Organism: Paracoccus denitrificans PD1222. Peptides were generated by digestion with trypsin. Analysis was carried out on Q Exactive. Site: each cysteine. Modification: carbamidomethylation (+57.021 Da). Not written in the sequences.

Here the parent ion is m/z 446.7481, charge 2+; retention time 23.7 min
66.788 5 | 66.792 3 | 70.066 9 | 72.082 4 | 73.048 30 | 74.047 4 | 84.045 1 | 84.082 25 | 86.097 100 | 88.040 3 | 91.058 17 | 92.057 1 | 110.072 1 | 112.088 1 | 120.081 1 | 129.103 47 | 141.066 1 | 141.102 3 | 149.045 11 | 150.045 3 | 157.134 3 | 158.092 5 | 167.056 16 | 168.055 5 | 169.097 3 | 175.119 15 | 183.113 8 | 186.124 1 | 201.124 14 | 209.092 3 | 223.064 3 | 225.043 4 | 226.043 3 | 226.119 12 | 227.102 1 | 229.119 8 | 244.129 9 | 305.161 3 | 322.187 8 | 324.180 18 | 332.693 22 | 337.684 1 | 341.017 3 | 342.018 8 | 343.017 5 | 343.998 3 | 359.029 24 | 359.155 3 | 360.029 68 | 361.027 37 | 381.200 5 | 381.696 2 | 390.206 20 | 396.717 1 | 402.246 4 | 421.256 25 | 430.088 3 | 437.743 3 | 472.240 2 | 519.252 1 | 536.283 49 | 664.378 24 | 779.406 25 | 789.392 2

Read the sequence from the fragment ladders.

Neutral precursor mass: 891.482 Da, from m/z 446.7481 at charge 2+.

From the C-terminus, the y series, with water plus one proton (19.018) as its origin:
y1 175.119: +156.101 = R
y2 322.187: +147.068 = F
y3 421.256: +99.069 = V
y4 536.283: +115.027 = D
y5 664.378: +128.095 = K
y6 779.406: +115.028 = D
MH+ minus the last y ion: 113.08 = L/I

b series, N-terminal residue first, counted from a proton (1.007):
b2 229.119: +228.112 = possibly D + L/I, or E + V, or M + P (order not shown)
b4 472.240: +243.121 = possibly D + K, or R + S (order not shown)
Between the last b ion and the whole peptide (MH+ - H2O): 402.24 = residues not identified by this step

The peptide that matches is LDKDVFR, with a calculated mass of 891.481 Da. The ladders do not distinguish L from I.

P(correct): 99%
Fragment annotation:
| m/z | ion |
|---|---|
| 86.10 | L/I immonium |
| 536.28 | y4 |
| 779.41 | y6 |
| 421.26 | y3 |
| 84.08 | K-NH3 immonium |
| 664.38 | y5 |
| 332.69 | y5++ |
| 390.21 | y6++ |
| 324.18 | y5-NH3++ |
| 175.12 | y1 |
| 201.12 | a2 |
| 244.13 | internal DK |
| 229.12 | b2 |
| 322.19 | y2 |
| 381.20 | y6-H2O++ |
| 158.09 | y1-NH3 |
| 72.08 | V immonium |
| 437.74 | prec-H2O++ |
| 305.16 | y2-NH3 |
| 88.04 | D immonium |
| 359.16 | internal DKD |
| 381.70 | y6-NH3++ |
| 472.24 | b4 |
| 112.09 | R-NH3 immonium |
| 519.25 | y4-NH3 |
| 120.08 | F immonium |